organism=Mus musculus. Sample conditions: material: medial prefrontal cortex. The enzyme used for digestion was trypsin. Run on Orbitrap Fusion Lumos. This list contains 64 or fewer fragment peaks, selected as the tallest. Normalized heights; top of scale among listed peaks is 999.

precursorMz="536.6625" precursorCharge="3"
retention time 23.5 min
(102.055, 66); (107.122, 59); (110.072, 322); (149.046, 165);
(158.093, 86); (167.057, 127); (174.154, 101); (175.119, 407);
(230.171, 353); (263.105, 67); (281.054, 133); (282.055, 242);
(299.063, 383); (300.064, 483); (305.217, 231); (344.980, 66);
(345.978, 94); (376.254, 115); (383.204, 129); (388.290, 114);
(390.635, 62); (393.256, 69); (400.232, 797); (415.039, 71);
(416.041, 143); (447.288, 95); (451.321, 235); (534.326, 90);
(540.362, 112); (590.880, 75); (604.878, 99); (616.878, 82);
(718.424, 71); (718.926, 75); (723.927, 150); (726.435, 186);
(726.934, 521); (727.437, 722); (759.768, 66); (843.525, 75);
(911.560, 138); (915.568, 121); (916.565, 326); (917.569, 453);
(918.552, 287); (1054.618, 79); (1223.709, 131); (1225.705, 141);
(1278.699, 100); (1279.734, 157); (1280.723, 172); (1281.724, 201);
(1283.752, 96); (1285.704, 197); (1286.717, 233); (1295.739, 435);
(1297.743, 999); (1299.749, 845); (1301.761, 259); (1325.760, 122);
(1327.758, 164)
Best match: [+304.2071]-AASLK[+304.2071]EPGAR
Certainty: 98%
Modified residues: a TMTpro tag on the N-terminus and a TMTpro tag on K5; Chemical formula: C58[13C]14H124N16[15N]4O20; Mass error: +0.3 ppm; Intensity explained: 17%; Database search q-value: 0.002; Neutral mass: 1606.966 Da; Stretches of unproven order: L4-K5, P7-A9
Peak labels:
ion	m/z
y1	175.119
y4	400.232
y9 2+	616.878
b1	376.254
b2	447.288
b3	534.326
b5 2+	540.362
b6 2+	604.878
y1-NH3	158.093
y4-NH3	383.204
imm(E)	102.055
whole tag	305.217